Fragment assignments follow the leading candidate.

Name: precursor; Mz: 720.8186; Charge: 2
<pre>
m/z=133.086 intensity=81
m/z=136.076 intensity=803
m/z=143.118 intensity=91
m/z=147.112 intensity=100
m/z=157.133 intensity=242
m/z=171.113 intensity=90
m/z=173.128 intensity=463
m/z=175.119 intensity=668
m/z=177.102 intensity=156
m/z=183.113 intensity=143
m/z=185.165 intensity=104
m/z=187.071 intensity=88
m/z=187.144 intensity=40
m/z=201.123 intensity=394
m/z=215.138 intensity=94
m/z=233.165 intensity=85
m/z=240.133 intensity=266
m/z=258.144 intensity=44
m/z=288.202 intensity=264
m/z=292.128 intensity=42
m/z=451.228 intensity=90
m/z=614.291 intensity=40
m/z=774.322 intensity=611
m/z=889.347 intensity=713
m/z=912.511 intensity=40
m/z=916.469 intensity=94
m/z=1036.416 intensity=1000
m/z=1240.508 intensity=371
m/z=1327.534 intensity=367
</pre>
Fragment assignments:
  136.076 Y immonium
  173.128 a2
  175.119 y1
  183.113 b2-H2O
  201.123 b2
  240.133 b3-H2O
  258.144 b3
  292.128 int(SGF)
  451.228 y3
  614.291 y4
  774.322 y5
  889.347 y6
  1036.416 y7
  1240.508 y9
  1327.534 y10
Leading candidate: LSGFFDC(+57.02)YFER (confidence 99%)
Calculated mass: 1439.6180 Da; Precursor mass error: +3.2 ppm; Share of listed intensity explained: 79%; Bonds covered: 9 of 10

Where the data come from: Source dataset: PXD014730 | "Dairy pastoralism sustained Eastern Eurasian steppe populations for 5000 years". Experimental condition: organism: Homo sapiens (ancient); material: dental calculus; extract: demineralized, SP3 protein extraction. Proteolysis: trypsin. Measurements were performed with Q Exactive as the instrument.